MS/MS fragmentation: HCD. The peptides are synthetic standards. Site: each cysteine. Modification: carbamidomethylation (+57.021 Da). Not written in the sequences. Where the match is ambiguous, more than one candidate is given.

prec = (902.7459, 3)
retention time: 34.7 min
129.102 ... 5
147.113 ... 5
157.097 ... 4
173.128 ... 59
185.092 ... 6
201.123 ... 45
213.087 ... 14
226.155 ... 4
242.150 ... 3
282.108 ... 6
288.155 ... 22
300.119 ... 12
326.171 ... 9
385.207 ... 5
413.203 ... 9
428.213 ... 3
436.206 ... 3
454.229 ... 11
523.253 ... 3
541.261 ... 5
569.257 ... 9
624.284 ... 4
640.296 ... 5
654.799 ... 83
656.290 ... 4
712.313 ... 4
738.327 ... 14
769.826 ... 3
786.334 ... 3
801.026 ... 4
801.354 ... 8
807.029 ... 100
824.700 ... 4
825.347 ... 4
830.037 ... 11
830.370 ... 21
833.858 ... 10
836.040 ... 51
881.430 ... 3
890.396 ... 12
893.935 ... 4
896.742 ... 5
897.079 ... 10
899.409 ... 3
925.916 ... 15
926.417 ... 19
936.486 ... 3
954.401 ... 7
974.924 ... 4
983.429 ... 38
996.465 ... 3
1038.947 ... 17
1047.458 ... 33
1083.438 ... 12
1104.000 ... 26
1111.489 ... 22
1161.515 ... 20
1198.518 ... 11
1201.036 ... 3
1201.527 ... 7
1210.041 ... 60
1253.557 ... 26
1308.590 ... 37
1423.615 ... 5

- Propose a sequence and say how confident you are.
  SLSPDLQDALQDDPKETDNSTSSDK
ID confidence: very high

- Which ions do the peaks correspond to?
  y1-H2O (129.102) | y1 (147.113) | internal-SP-CO (157.097) | a2 (173.128) | internal-SP (185.092) | b2 (201.123) | internal-PD (213.087) | internal-PK (226.155) | internal-LQ (242.150) | internal-SPD-H2O (282.108) | b3 (288.155) | internal-SPD (300.119) | internal-PDL (326.171) | b4 (385.207) | internal-LSPD (413.203) | internal-LQDA (428.213) | y4 (436.206) | internal-PDLQ (454.229) | internal-PDLQD (569.257) | y6 (624.284) | internal-PDLQDA (640.296) | y12^2 (654.799) | y13^2 (712.313) | y7 (738.327) | y14^2 (769.826) | y22^3 (807.029) | y15-NH3^2 (825.347) | y15^2 (833.858) | y23^3 (836.040) | y16^2 (890.396) | prec-H2O^3 (896.742) | prec-H2O^3+i (897.079) | y17^2 (925.916) | y17^2+i (926.417) | y9 (954.401) | y18-NH3^2 (974.924) | y18^2 (983.429) | y19-NH3^2 (1038.947) | y19^2 (1047.458) | y10 (1083.438) | y20^2 (1104.000) | y21^2 (1161.515) | y22-H2O^2 (1201.036) | y22-NH3^2 (1201.527) | y22^2 (1210.041) | y23^2 (1253.557) | y12 (1308.590) | y13 (1423.615)